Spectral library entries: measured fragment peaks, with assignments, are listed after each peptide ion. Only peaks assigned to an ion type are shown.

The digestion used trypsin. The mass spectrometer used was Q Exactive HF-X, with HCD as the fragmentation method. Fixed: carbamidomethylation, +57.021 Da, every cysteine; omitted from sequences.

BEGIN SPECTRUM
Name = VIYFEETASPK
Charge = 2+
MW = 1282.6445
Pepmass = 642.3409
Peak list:
102.057;2 [imm. E]
120.083;26 [imm. F]
129.104;9 [y_1-H2O]
130.088;4 [y_1-NH3]
136.078;51 [imm. Y]
147.115;8 [y_1]
185.095;2 [internal SP]
185.167;100 [a_2]
213.163;46 [b_2]
226.158;3 [y_2-H2O]
244.169;16 [y_2]
249.164;5 [internal IY-CO]
277.123;2 [internal FE]
277.160;3 [internal IY]
283.148;22 [internal YF-CO]
311.143;9 [internal YF]
313.192;1 [y_3-H2O]
331.203;16 [y_3]
376.229;7 [b_3]
402.241;4 [y_4]
406.163;2 [internal FEE]
440.187;3 [internal YFE]
503.289;8 [y_5]
536.260;2 [y_9^2]
569.234;3 [internal YFEE]
632.334;12 [y_6]
743.367;3 [y_7-H2O]
761.378;28 [y_7]
890.436;2 [y_8-H2O]
908.449;34 [y_8]
1053.495;3 [y_9-H2O]
1071.514;67 [y_9]
1184.598;4 [y_10]
END SPECTRUM
Confidence: 0.99

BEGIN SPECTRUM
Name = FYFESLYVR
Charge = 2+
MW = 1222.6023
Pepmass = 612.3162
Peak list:
102.057;2 [imm. E]
120.083;91 [imm. F]
136.078;74 [imm. Y]
175.121;14 [y_1]
201.126;2 [internal SL]
235.147;1 [internal YV-CO]
249.127;11 [internal FE-CO]
257.164;3 [y_2-NH3]
263.142;2 [internal YV]
274.191;3 [y_2]
277.123;7 [internal FE]
283.148;100 [a_2]
311.143;30 [b_2]
346.143;1 [internal FES-H2O]
364.155;2 [internal FES]
420.231;3 [y_3-NH3]
437.258;7 [y_3]
440.190;2 [internal YFE]
448.239;2 [y_7-H2O^2]
458.213;2 [b_3]
550.342;7 [y_4]
637.375;34 [y_5]
748.405;3 [y_6-H2O]
766.420;34 [y_6]
895.481;2 [y_7-H2O]
896.465;3 [y_7-NH3]
913.490;84 [y_7]
1076.555;10 [y_8]
END SPECTRUM
Confidence: 0.99

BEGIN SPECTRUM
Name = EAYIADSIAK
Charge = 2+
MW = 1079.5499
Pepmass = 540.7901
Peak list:
102.057;6 [a_1]
129.104;10 [y_1-H2O]
130.088;5 [y_1-NH3]
136.078;100 [imm. Y]
147.115;11 [y_1]
157.136;8 [internal IA-CO]
159.079;1 [internal AD-CO]
173.094;24 [a_2]
183.079;11 [b_2-H2O]
185.131;5 [internal IA]
187.074;2 [internal AD]
200.142;3 [y_2-H2O]
201.090;22 [b_2]
201.123;4 [y_2-NH3]
207.116;2 [internal AY-CO]
218.153;17 [y_2]
235.111;2 [internal AY]
249.163;26 [internal YI-CO]
256.097;2 [internal ADS-H2O]
272.165;1 [internal SIA]
274.107;6 [internal ADS]
277.158;6 [internal YI]
298.143;3 [internal DSI-H2O]
300.159;2 [internal IAD]
316.154;2 [internal DSI]
331.238;4 [y_3]
346.144;8 [b_3-H2O]
348.195;1 [internal AYI]
364.155;7 [b_3]
387.192;7 [internal IADS]
418.272;15 [y_4]
459.228;4 [b_4-H2O]
533.300;17 [y_5]
586.330;3 [y_6-H2O]
604.338;88 [y_6]
717.423;31 [y_7]
880.489;16 [y_8]
951.524;2 [y_9]
END SPECTRUM
Confidence: 0.99